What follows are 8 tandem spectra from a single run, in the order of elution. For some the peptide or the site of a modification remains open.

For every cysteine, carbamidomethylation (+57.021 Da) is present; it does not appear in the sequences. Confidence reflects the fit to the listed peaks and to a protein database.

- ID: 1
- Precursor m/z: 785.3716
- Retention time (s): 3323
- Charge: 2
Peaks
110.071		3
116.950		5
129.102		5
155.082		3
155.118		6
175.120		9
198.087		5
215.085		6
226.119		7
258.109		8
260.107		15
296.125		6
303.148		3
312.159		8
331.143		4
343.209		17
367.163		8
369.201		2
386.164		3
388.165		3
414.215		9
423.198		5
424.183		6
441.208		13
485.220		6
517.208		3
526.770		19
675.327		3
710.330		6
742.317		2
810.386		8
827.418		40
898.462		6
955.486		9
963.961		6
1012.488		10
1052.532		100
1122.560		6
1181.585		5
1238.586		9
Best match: AGMAGEPGAPCAGVPAR selected as M+1
P(correct): 99%
Assigned peaks:
155.082,internal-PG
175.120,y1
226.119,internal-PGA
258.109,internal-AGE
260.107,b3
303.148,a4
331.143,b4
343.209,y3
388.165,b5
414.215,y8^2
485.220,internal-PCAGV
517.208,b6
526.770,y11^2
742.317,b9
810.386,y8-NH3
827.418,y8
898.462,y9
955.486,y10
1052.532,y11
1181.585,y12
1238.586,y13

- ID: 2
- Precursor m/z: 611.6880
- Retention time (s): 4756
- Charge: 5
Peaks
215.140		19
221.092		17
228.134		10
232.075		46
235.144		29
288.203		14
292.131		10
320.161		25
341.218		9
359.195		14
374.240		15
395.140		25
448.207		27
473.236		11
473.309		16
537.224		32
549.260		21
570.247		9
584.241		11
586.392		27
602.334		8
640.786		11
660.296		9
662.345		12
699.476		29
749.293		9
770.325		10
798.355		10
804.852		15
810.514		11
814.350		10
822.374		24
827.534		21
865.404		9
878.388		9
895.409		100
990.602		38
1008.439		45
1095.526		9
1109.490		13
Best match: VGYVSSDFGNHPTSHLMQSIPGMHNPDK selected as M+2
P(correct): 55%
Assigned peaks:
320.161,b3
359.195,y3
448.207,y8^2
473.236,y4
537.224,internal-PGMHN
798.355,y7
878.388,y8-NH3
895.409,y8
1008.439,b10-H2O
1095.526,y10

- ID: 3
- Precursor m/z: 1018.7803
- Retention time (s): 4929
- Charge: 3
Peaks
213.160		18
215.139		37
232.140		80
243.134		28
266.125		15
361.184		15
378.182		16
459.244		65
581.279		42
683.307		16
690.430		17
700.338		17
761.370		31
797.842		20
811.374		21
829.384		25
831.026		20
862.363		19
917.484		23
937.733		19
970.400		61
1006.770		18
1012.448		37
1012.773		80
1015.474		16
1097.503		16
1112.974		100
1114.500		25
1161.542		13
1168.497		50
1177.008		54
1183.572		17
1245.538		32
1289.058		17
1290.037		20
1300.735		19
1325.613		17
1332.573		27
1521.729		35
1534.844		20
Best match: ELFSSHQWVSEETCGDEDSLAREEGR selected as M+1
P(correct): 99%
Assigned peaks:
215.139,a2
232.140,y2
243.134,b2
266.125,internal-HQ
361.184,y3
459.244,y8^2
581.279,y10^2
700.338,y6-NH3
797.842,y14^2
811.374,b7-H2O
829.384,b7
862.363,y15^2
917.484,y8
937.733,y24^3
970.400,y17^2
1012.448,parent-H2O^3
1012.773,parent-NH3^3
1097.503,b9-NH3
1112.974,y19^2
1161.542,y10
1168.497,y20-NH3^2
1177.008,y20^2
1245.538,y21^2
1289.058,y22^2
1332.573,y23^2

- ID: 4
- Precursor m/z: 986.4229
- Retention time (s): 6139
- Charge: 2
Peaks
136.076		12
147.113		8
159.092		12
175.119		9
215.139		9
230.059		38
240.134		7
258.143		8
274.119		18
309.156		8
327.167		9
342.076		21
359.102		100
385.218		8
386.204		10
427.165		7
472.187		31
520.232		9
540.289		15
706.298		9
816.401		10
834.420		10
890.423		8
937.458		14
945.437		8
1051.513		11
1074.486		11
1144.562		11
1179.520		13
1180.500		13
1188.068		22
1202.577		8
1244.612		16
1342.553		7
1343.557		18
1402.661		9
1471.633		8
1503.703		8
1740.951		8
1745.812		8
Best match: DWPTQYCEALADEESR selected as M+2
P(correct): 80%
Assigned peaks:
136.076,immonium Y
159.092,immonium W
175.119,y1
274.119,a2
520.232,y4
706.298,y6
890.423,y8
1342.553,y11
1343.557,y11 M+1

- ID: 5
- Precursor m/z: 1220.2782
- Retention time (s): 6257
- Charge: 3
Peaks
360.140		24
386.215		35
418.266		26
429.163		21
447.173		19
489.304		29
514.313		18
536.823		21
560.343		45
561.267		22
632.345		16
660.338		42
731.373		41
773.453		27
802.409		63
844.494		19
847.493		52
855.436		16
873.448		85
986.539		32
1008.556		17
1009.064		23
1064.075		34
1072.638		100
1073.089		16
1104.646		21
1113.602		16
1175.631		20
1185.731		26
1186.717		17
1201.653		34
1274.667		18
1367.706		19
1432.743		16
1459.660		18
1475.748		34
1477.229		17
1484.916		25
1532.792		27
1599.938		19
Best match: TEESFLSESTSSLDQGPFDDSVLLPKPVHKPNR selected as M+2
P(correct): 90%
Assigned peaks:
360.140,b3
386.215,y3
429.163,b4-H2O
447.173,b4
514.313,y4
536.823,y9^2
847.493,y7
1008.556,y18^2
1009.064,y18^2 M+1
1064.075,y19-NH3^2
1072.638,y9
1185.731,y10
1367.706,y25^2
1475.748,y27^2
1484.916,y13
1599.938,y14

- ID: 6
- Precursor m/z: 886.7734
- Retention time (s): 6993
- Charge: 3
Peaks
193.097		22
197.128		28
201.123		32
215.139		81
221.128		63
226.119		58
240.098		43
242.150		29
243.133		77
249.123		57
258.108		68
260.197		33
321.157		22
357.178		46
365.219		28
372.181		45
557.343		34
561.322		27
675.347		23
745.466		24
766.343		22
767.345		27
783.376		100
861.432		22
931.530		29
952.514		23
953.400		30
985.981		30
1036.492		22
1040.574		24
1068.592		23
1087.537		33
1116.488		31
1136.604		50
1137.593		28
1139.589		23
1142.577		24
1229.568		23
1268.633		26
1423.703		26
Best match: IEELTTPYFRDDELSCTVVELK selected as M+1
P(correct): 60%
Assigned peaks:
215.139,a2
243.133,b2
260.197,y2
372.181,b3
985.981,y16^2
1036.492,y17^2

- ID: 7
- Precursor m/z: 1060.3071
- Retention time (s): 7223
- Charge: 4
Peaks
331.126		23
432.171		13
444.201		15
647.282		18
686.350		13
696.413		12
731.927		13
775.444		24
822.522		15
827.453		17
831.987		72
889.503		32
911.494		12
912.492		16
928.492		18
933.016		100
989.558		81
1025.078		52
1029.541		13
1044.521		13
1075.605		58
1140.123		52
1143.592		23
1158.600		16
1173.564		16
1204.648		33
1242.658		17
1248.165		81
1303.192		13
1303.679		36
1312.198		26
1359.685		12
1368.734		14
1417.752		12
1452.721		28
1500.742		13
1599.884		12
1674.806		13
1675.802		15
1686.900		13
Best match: VVLEKEETSQVEELQSEETAISDLSAGENIRPLALPVGR selected as M+2
P(correct): 99%
Assigned peaks:
686.350,b12^2
696.413,y13^2
731.927,y14^2
775.444,y15^2
822.522,y8
827.453,b7
831.987,y16^2
889.503,y17^2
928.492,b8
933.016,y18^2
989.558,y19^2
1025.078,y20^2
1075.605,y21^2
1140.123,y22^2
1143.592,b10
1204.648,y23^2
1242.658,b11
1248.165,y24^2
1303.192,y25-H2O^2
1303.679,y25-NH3^2
1312.198,y25^2
1368.734,y26^2
1500.742,b13

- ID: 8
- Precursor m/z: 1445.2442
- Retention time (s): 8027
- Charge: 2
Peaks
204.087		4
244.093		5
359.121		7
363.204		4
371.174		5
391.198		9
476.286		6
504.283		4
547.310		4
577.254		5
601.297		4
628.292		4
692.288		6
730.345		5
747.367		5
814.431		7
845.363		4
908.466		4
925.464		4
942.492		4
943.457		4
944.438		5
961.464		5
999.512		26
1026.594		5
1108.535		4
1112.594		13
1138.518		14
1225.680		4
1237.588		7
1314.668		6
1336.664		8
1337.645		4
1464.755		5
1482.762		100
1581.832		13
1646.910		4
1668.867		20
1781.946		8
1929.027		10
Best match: GLYGINEDVFLSVPCILGQN[-17.0265]GISDVVK
P(correct): 65%
Competing matches: GLYGINEDVFLSVPCILGQ[-17.0265]NGISDVVK, probability 10%
These differ only in where the modification sits.
Assigned peaks under the best match:
244.093,internal-NE
359.121,internal-NED
363.204,a4
371.174,internal-PCI
391.198,b4
476.286,a5
504.283,b5
547.310,y5
601.297,b6-NH3
730.345,b7-NH3
747.367,b7
814.431,y8
845.363,b8-NH3
925.464,y9-NH3
942.492,y9
943.457,b9-H2O
944.438,b9-NH3
961.464,b9
999.512,y10
1108.535,b10
1112.594,y11
1225.680,y12
1464.755,y14-H2O
1482.762,y14
1581.832,y15
1668.867,y16
1781.946,y17
1929.027,y18

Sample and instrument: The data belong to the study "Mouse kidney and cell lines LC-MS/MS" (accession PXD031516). Species sampled: Mus musculus. The study characterises ZNG1 (a COG0523 GTPase) as a zinc metallochaperone that activates the zinc metalloprotease METAP1 and regulates cellular zinc homeostasis. Mouse tissues from wild-type and Zng1 knockout mice, some fed a low-zinc diet, were analysed by shotgun and targeted or data-independent proteomics. Only a single wild-type run is deposited here. Conditions of this sample: genotype: wild type. Peptides were generated by digestion with trypsin. Fragmentation method: HCD.